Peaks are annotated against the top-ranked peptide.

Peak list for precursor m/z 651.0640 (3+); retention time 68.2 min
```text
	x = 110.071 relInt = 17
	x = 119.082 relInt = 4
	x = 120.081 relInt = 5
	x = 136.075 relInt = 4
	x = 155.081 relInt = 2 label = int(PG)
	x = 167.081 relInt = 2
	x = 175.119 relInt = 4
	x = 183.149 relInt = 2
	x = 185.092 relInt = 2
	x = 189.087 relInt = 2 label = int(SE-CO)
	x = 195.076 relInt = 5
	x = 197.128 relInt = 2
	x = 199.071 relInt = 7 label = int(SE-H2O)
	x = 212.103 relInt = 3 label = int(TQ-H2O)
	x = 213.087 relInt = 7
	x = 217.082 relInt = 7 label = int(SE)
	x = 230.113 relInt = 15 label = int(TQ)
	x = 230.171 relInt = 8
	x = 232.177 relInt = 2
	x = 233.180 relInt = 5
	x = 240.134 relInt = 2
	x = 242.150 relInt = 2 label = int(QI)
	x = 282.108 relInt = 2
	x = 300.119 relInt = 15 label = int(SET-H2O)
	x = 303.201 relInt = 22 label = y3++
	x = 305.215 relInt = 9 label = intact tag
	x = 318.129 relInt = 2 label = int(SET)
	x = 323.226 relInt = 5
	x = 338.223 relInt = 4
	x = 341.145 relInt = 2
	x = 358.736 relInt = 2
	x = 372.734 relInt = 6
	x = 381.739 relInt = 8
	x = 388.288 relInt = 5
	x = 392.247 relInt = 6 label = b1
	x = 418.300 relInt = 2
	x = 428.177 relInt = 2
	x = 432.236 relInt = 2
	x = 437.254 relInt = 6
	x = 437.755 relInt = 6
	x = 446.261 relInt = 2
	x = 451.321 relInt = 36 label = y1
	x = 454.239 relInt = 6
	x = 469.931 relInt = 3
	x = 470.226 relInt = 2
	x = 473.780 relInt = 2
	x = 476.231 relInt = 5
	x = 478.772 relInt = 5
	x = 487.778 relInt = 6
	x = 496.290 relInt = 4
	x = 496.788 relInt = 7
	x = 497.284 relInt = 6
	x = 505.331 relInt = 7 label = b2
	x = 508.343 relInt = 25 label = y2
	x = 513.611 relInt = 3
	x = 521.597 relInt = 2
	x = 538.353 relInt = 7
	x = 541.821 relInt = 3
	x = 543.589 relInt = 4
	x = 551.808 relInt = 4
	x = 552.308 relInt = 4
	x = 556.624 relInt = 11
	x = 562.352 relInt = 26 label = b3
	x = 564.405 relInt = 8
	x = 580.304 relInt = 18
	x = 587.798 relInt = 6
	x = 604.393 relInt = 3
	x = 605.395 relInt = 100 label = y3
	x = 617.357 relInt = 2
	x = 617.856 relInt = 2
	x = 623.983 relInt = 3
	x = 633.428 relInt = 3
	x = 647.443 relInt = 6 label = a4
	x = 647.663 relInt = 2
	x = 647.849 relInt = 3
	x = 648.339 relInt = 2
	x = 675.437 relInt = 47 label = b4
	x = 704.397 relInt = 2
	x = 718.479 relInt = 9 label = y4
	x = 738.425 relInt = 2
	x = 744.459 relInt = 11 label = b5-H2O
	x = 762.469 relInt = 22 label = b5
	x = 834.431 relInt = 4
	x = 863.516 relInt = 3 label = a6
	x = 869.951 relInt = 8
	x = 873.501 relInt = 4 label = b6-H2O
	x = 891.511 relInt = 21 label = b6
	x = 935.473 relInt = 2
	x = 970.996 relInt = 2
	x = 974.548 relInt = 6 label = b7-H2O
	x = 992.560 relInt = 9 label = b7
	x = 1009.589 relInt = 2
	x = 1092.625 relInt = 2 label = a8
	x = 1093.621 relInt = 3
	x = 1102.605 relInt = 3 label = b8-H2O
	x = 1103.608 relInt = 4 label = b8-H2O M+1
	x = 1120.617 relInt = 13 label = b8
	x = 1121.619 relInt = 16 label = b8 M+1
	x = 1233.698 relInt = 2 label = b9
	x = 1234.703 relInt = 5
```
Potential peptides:
1. [+304.2071]-SLGLSETQIIPGK[+304.2071] (99%)
Modifications: a TMTpro tag on the N-terminus and a TMTpro tag on K13; Calculated monoisotopic mass: 1950.1647 Da; Protein: Intermembrane lipid transfer protein VPS13B (VPS13B, Q7Z7G8); Protein positions: 2865-2877; Organism: Homo sapiens

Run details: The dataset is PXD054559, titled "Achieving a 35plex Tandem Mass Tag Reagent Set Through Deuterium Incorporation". The biological material was derived from Homo sapiens. Recorded for this sample: material: cells. Enzymatic digestion was performed using trypsin. Precursors were fragmented using HCD.